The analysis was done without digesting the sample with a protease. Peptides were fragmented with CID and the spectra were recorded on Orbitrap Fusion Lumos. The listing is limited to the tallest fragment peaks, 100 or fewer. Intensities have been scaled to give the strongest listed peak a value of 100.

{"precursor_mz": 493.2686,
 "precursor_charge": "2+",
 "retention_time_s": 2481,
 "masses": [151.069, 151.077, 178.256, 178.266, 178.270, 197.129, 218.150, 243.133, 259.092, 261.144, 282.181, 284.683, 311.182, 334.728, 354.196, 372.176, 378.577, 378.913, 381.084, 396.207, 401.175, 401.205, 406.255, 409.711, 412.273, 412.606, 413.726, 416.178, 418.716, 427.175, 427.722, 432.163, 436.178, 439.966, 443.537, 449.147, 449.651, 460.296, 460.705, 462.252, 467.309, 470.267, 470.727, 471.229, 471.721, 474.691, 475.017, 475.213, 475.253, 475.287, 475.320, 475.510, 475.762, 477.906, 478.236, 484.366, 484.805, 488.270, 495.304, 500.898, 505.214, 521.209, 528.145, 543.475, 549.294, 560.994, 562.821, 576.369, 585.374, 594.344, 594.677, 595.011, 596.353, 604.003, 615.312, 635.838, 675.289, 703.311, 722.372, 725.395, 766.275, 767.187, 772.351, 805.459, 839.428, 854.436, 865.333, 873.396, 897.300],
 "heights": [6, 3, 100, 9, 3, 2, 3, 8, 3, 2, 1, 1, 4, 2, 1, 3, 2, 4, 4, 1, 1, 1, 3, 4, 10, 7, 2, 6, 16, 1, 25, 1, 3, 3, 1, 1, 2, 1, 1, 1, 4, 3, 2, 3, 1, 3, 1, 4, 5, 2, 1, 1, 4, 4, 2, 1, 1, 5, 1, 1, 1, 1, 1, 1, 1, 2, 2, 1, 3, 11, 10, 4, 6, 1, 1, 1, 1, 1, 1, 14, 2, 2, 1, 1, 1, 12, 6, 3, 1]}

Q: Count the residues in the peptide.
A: It has 9 residues.

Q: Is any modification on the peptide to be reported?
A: Modifications to report: none.

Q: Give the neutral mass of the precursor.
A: 984.523 Da, obtained as 2 × (m/z − 1.00728).

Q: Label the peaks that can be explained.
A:
  261.144 y(2)
  311.182 b(3)
  495.304 b(5)
  596.353 b(6)
  725.395 b(7)
  854.436 b(8)
  427.722 b(8)++
  243.133 y(2)-H2O
  372.176 y(3)-H2O
  354.196 b(7)-H2O++
  418.716 b(8)-H2O++
  467.309 a(5)

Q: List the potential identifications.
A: GPRALTEEL - 0.99

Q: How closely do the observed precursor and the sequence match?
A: Using the theoretical m/z of 493.2693, one obtains an error of -1.4 ppm.